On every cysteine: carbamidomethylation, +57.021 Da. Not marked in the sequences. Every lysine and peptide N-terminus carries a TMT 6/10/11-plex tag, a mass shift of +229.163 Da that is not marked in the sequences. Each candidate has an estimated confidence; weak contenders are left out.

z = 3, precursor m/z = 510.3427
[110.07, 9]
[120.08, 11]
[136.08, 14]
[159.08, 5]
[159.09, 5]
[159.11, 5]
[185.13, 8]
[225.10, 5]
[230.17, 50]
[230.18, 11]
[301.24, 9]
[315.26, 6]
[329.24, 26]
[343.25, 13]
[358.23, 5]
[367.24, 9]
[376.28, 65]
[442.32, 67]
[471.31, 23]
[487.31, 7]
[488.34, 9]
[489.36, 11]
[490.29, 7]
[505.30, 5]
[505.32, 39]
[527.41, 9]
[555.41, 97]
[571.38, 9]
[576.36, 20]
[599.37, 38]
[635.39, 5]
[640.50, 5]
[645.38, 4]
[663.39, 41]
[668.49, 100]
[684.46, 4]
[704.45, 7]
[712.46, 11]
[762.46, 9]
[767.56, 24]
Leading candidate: VLILVVSAEK - very strong, 99%
Modifications: only the fixed ones | Calculated mass: 1528.0006 Da | Precursor mass error: +3.7 ppm | Share of listed intensity explained: 71% | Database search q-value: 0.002 | Source protein: Diphosphomevalonate decarboxylase (MVD, P53602) | Residues: 197-206 | Neutral mass: 1528.006 Da | Residues the ladder does not order: none
Identified fragments: {"b(4)": 668.49, "b(3)": 555.41, "b(2)": 442.32, "y(1)": 376.28, "cleaved tag": 230.17, "y(4)": 663.39, "y(2)": 505.32, "b(1)": 329.24, "b(5)": 767.56, "y(3)": 576.36, "a(3)": 527.41, "a(1)": 301.24, "y(5)": 762.46, "y(2)-H2O": 487.31, "a(4)": 640.50, "internal SA": 159.08, "y(4)-H2O": 645.38}

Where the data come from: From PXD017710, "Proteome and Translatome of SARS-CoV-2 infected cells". Organism(s): Homo sapiens. Digested with trypsin. Instrument = Q Exactive HF; fragmentation = HCD.